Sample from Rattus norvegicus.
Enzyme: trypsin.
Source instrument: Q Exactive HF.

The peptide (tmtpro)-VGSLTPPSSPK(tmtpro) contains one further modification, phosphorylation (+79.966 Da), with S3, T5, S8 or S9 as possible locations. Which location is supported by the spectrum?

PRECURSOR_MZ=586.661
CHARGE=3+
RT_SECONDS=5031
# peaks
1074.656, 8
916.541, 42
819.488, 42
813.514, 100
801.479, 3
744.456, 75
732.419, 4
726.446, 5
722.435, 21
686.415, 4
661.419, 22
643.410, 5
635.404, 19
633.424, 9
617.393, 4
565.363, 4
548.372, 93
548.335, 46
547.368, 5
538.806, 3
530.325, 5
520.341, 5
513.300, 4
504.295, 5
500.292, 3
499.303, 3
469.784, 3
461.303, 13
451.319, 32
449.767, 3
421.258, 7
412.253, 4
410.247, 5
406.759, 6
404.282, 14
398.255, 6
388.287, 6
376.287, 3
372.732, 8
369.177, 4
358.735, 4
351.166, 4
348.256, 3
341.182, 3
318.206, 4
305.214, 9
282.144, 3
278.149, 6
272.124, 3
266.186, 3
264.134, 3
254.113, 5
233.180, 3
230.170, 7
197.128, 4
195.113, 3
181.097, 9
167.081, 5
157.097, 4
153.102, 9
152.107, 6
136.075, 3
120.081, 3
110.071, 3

T5 bears the modification, and the peptide is (tmtpro)-VGSLT(ph)PPSSPK(tmtpro). b3 at 548.335 and b4 at 661.419: consistent with T5, not with S3. y4 at 722.435, y5 at 819.488 and y6 at 916.541 can be explained by T5 but not by S8. T5 fits y4 at 722.435, y5 at 819.488 and y6 at 916.541; the alternative, S9, fails to.

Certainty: high, 99%
Fragment assignments:
195.113	PP internal
254.113	PSS-18 internal
264.134	PPS-18 internal
272.124	PSS internal
282.144	PPS internal
305.214	cleaved tag
318.206	y3^2
369.177	PPSS internal
376.287	a1
404.282	b1
410.247	y5^2
449.767	y6-18^2
451.319	y1
461.303	b2
500.292	y7-98^2
520.341	a3
530.325	b3-18
548.335	b3
548.372	y2
617.393	y3-18
633.424	a4
635.404	y3
643.410	b4-18
661.419	b4
722.435	y4
744.456	b5-98
801.479	y5-18
819.488	y5
916.541	y6